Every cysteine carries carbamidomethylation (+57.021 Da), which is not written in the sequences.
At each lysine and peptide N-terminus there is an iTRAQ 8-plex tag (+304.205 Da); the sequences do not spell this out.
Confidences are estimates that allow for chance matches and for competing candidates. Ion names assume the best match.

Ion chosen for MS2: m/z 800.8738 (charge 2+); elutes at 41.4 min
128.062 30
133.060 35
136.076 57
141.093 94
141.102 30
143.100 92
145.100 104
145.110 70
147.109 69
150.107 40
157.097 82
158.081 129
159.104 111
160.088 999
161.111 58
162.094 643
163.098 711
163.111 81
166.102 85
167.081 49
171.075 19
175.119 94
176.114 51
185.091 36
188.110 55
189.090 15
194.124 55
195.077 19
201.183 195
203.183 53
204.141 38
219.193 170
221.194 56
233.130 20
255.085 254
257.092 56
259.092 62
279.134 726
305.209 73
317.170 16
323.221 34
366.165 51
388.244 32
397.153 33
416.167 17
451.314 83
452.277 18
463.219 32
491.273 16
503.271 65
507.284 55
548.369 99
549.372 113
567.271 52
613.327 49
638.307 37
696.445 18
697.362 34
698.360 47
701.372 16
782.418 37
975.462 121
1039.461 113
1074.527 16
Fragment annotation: 279.134 y2 +PY | 366.165 y3 +S | 463.219 y4 +P | 567.271 b2 +M[+15.9949]D | 638.307 b3 +A | 1039.461 b7 | 975.462 b7-CH4SO | 1074.527 b8-CH4SO | 136.076 Imm-Y | 305.209 cleaved tag
Possible peptides: {"M[+15.9949]DATANDVPSPY": "near certain, 99%"}
Mods: oxidation on M1 | Explained intensity: 19% | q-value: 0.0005 | Protein: Protein disulfide-isomerase A3 (PDIA3, P30101) | Position in protein: 434-445 | Organism: Homo sapiens | Specificity: one end was not made by the enzyme | Order taken from the database: M1-D2, T4-D7, P11-Y12

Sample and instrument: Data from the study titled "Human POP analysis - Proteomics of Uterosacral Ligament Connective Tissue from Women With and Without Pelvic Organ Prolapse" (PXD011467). Sample source (organism): Homo sapiens. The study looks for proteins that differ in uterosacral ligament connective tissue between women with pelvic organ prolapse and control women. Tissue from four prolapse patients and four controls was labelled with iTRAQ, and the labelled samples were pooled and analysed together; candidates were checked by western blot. Proteolytic enzyme: trypsin. Source instrument: Q Exactive.